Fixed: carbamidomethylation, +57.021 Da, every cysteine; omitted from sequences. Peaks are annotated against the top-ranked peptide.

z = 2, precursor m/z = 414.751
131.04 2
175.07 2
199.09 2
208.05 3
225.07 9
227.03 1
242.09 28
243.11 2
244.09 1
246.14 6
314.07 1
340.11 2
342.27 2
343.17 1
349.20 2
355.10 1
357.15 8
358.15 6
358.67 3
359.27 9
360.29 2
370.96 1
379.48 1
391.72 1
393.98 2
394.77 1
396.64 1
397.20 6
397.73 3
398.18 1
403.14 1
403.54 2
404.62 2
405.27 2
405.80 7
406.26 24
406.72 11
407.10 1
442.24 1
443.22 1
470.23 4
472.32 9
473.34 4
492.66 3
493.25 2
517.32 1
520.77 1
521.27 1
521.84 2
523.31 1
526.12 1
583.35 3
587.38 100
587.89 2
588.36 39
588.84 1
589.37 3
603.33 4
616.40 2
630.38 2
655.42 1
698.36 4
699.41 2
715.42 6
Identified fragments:
| m/z | ion |
|---|---|
| 246.14 | y2 |
| 359.27 | y3 |
| 472.32 | y4 |
| 587.38 | y5 |
| 715.42 | y6 |
| 242.09 | b2 |
| 357.15 | b3 |
| 470.23 | b4 |
| 583.35 | b5 |
| 342.27 | y3-NH3 |
| 698.36 | y6-NH3 |
| 225.07 | b2-NH3 |
| 405.80 | precursor-H2O^2+ |
| 406.72 | precursor-NH3^2+ |
| 360.29 | y3 M+1 |
| 699.41 | y6-NH3 M+1 |
Best candidate: LQDLLAR
Certainty: doubtful
Runners-up: LQDILAR (doubtful); IQDLLAR (doubtful)

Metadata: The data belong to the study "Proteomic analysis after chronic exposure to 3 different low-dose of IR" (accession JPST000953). The study examines how chronic exposure to low-dose ionizing radiation changes the whole-body proteome of medaka fish. Fish were exposed for 190 days to one of three dose rates (2.25, 21.01 or 204.3 mGy/day), and whole-body proteomes were analysed. Experimental condition: organism: Oryzias latipes; material: whole body. Digestion: trypsin. Fragment tolerance: 0.5 m/z.